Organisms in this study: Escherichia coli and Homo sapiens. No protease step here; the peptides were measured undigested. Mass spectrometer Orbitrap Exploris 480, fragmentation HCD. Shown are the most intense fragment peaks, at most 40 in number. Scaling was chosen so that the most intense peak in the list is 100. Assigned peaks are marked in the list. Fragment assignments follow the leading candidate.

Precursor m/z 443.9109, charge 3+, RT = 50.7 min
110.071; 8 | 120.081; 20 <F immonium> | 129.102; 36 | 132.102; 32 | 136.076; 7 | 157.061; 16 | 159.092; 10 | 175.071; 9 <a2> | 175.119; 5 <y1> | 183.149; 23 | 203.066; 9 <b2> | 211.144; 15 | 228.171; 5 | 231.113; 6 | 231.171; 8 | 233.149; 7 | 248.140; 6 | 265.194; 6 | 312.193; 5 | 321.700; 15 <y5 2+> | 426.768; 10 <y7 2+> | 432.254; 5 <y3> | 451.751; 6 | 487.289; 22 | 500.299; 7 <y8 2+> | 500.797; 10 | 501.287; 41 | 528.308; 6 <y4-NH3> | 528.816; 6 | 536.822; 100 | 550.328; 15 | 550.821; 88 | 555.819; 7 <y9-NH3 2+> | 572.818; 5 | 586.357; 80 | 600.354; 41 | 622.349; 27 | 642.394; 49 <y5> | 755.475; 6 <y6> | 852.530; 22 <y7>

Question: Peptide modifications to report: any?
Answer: Nope.

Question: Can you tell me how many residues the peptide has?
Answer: A total of 11 residues.

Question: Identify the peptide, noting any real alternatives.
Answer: SDQFPLPLKER
Confidence in the match: 99%

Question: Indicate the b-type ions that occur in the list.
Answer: b2.

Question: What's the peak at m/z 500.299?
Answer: The peak at m/z 500.299 belongs to y8 2+, i.e. the last 8 residues (FPLPLKER), charge 2+.

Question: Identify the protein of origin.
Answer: Transportin-1 (TNPO1, Q92973, Homo sapiens), residues 881 to 891.

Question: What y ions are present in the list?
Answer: y1, y3, y5, y6, y7 and y8.